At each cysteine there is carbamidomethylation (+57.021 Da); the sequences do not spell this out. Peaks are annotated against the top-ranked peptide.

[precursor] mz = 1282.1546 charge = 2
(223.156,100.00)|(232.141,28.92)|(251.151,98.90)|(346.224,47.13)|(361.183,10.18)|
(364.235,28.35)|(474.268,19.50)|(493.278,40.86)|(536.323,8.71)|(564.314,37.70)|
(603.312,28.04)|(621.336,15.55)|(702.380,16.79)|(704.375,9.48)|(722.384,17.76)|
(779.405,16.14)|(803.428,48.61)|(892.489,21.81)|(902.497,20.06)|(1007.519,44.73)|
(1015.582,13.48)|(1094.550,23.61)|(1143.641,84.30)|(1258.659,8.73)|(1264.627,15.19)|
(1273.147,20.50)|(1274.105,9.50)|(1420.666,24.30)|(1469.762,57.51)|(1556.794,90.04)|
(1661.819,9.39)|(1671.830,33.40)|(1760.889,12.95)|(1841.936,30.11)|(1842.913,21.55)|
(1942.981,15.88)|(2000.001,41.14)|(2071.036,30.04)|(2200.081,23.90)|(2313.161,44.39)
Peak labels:
a2: 223.156
y2: 232.141
b2: 251.151
b3-H2O: 346.224
y3: 361.183
b3: 364.235
y4: 474.268
b4: 493.278
a5: 536.323
b5: 564.314
y5: 603.312
b6: 621.336
y6: 702.380
b7-H2O: 704.375
b7: 722.384
b8: 779.405
y7: 803.428
b9: 892.489
y8: 902.497
b10: 1007.519
y9: 1015.582
b11: 1094.550
y11: 1143.641
y12: 1258.659
p-H2O^2: 1273.147
b14: 1420.666
y14: 1469.762
y15: 1556.794
b17: 1661.819
y16: 1671.830
b18: 1760.889
y18: 1841.936
y19: 1942.981
y20: 2000.001
y21: 2071.036
y22: 2200.081
y23: 2313.161
Peptide matches: {"HILEAGTGLDSPNDGALVTVELEGR": "99%"}
Formula: C109H179N31O40; Calculated monoisotopic mass: 2562.2926 Da; Precursor mass error: +0.8 ppm; Matched intensity: 96%; Bond coverage: 20 of 24; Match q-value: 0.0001; Neutral mass: 2562.295 Da; Order not fixed by the main ion series: H1-I2, P12-N13, G15-A16, G24-R25

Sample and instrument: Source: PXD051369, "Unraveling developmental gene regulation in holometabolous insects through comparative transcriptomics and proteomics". Sample: Bombyx mori. Recorded for this sample: material: whole animal; time: egg, freshly laid (white); stage: egg. Digestion protease: trypsin. The fragmentation method was HCD, and the measurements were made on Orbitrap Exploris 480.